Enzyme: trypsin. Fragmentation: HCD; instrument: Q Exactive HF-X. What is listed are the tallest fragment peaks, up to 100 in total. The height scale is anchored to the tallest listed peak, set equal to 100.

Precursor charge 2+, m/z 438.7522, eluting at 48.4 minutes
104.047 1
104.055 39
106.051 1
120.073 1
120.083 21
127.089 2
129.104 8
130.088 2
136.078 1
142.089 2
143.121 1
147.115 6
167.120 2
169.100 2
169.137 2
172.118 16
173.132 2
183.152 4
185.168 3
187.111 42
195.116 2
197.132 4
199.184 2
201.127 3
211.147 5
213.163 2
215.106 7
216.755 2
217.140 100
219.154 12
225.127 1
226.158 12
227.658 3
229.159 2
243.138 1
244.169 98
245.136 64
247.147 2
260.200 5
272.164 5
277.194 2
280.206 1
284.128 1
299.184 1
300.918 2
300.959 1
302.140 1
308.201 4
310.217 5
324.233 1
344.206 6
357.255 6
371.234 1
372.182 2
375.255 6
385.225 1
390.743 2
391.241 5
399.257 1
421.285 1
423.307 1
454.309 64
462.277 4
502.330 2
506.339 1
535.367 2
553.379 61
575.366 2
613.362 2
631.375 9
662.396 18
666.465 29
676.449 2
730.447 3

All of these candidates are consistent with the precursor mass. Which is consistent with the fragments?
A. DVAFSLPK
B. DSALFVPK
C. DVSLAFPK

C = DVSLAFPK.

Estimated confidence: 0.99
Identified fragments: y1 147.115 | y2 244.169 | y3 391.241 | y4 462.277 | y5 575.366 | y6 662.396 | b2 215.106 | b3 302.140 | y1-H2O 129.104 | y1-NH3 130.088 | y2-H2O 226.158 | b3-H2O 284.128 | a2 187.111 | SLA internal 272.164 | VSLA internal 371.234 | Imm-F 120.083